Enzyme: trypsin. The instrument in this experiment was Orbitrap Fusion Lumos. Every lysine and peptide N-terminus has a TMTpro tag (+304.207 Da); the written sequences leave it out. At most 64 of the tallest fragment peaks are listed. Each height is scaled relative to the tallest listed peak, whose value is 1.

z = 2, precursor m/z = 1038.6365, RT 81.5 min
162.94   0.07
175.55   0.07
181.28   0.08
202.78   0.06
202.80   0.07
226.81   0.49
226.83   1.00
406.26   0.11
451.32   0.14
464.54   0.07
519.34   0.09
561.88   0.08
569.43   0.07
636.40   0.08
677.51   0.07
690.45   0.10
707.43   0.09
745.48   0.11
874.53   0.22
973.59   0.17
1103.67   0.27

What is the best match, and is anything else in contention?
TLGIQGVPSLVANAK
Match probability: 0.99
Close rivals: none close

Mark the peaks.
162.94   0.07 ?
175.55   0.07 ?
181.28   0.08 ?
202.78   0.06 ?
202.80   0.07 ?
226.81   0.49 ?
226.83   1.00 ?
406.26   0.11 b1
451.32   0.14 y1
464.54   0.07 ?
519.34   0.09 b2
561.88   0.08 ?
569.43   0.07 ?
636.40   0.08 y3
677.51   0.07 ?
690.45   0.10 ?
707.43   0.09 y4
745.48   0.11 ?
874.53   0.22 b6
973.59   0.17 b7
1103.67   0.27 y8

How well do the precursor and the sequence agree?
The calculated value is m/z 1038.6373, and the resulting error is -0.7 ppm.